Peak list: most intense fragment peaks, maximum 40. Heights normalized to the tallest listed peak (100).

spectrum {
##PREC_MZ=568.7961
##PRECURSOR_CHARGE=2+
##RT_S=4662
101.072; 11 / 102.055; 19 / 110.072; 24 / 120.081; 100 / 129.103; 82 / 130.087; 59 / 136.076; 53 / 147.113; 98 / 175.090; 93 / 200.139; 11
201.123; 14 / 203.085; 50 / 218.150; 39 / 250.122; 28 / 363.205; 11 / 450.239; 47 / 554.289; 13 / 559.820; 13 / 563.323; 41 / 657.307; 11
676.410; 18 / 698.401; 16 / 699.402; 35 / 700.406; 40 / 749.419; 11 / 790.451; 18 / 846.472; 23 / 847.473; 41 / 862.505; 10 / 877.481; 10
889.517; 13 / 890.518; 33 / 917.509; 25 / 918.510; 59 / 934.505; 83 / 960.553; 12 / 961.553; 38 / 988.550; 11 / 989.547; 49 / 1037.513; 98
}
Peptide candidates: {"VCGSNLLSICK": "99%"}
Intensity explained: 51%
Observed mass: 1135.578 Da
Fragment matches: 129.103 (y1-H2O), 130.087 (y1-NH3), 147.113 (y1), 175.090 (a2), 201.123 (LS internal), 203.085 (b2), 250.122 (y2), 363.205 (y3), 450.239 (y4), 563.323 (y5), 676.410 (y6), 790.451 (y7), 877.481 (y8), 934.505 (y9), 1037.513 (y10)

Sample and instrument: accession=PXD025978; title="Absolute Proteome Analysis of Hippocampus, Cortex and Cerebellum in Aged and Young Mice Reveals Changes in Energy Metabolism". Source organism: Mus musculus. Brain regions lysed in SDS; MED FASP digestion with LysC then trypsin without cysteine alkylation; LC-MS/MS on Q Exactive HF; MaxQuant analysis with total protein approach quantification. Conditions of this sample: strain: C57BL/10J; extract: SDS lysate, MED FASP LysC and trypsin digest. Digestion enzyme: trypsin. Acquisition: HCD on Q Exactive HF.